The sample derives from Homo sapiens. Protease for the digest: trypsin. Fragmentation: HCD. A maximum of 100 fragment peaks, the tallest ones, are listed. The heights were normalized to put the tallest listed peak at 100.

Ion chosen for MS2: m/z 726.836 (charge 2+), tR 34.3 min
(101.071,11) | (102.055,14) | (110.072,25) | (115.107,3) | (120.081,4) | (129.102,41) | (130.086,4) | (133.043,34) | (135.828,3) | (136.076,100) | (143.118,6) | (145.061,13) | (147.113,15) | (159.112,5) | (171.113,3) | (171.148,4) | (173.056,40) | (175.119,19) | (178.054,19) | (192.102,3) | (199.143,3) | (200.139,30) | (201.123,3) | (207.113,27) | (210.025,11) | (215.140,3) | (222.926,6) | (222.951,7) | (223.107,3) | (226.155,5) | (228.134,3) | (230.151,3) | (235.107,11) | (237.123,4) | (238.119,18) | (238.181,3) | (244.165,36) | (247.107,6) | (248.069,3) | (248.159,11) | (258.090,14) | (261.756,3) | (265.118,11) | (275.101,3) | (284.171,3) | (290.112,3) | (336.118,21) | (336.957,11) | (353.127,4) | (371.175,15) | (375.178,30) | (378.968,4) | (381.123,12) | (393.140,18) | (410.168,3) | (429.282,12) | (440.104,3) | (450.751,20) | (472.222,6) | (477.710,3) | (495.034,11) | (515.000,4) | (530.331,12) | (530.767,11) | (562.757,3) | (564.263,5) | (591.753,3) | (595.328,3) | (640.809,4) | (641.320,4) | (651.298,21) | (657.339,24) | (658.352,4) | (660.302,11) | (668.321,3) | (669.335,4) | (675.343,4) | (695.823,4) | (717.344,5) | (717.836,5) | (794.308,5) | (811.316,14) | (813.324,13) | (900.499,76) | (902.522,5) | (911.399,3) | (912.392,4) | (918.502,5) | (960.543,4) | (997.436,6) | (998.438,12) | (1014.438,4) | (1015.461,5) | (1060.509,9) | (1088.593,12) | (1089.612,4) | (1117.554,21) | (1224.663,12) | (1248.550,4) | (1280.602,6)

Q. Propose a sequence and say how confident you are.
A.
1. [+43.0058]-EYGC[+57.0215]PC[+57.0215]ITGKPK 99%

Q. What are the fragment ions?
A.
  102.055 imm. E
  129.102 y1-18
  130.086 y1-17
  133.043 imm. C(cam)
  136.076 imm. Y
  145.061 a1
  147.113 y1
  173.056 b1
  226.155 y2-18
  244.165 y2
  336.118 b2
  371.175 int(PC[+57.0215]I)
  381.123 int(YGC[+57.0215])
  393.140 b3
  429.282 y4
  450.751 y8^2+
  472.222 int(PC[+57.0215]IT)
  530.331 y5
  530.767 y9^2+
  640.809 y11^2+
  657.339 int(PC[+57.0215]ITGK)
  900.499 y8
  1117.554 y10
  1280.602 y11